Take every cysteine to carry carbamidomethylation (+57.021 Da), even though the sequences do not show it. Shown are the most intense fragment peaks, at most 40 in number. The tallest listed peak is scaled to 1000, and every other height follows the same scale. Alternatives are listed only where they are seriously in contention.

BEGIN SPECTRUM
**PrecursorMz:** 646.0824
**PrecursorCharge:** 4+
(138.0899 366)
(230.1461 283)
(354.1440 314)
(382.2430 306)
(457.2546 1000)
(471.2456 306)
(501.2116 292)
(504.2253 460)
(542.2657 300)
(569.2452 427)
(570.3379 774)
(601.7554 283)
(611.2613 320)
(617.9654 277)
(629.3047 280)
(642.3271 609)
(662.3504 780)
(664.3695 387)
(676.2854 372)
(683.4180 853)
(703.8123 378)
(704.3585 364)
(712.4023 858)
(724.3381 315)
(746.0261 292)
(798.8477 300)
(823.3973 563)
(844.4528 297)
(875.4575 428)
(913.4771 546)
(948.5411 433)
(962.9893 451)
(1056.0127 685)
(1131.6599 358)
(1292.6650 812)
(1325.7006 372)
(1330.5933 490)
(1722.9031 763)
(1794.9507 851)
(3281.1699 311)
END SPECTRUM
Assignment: LELVDSMANWVHHTQHILPQGR
Certainty: highly likely
Chemical formula: C114H177N35O32S | Precursor mass error: -0.6 ppm | Intensity explained: 33% | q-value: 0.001 | Peptide ends: one end was not made by the enzyme
Annotated peaks: 457.2546 y4 | 570.3379 y5 | 642.3271 y16+++ | 662.3504 y11++ | 683.4180 y6 | 823.3973 y21+++ | 948.5411 y8 | 962.9893 y16++ | 1722.9031 y14

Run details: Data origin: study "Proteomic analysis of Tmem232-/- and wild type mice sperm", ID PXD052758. The sample is from Mus musculus. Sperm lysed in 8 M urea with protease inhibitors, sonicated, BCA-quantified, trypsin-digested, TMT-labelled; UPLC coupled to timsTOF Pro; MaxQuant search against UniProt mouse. Recorded for this sample: material: sperm from caudal epididymis; time: 8 weeks old; multiplexed genotypes: Tmem232 knockout and wild type. Digest: trypsin. Tandem mass spectra were obtained on timsTOF Pro. Fragments with a clear isotope pattern were recalculated as singly charged ions.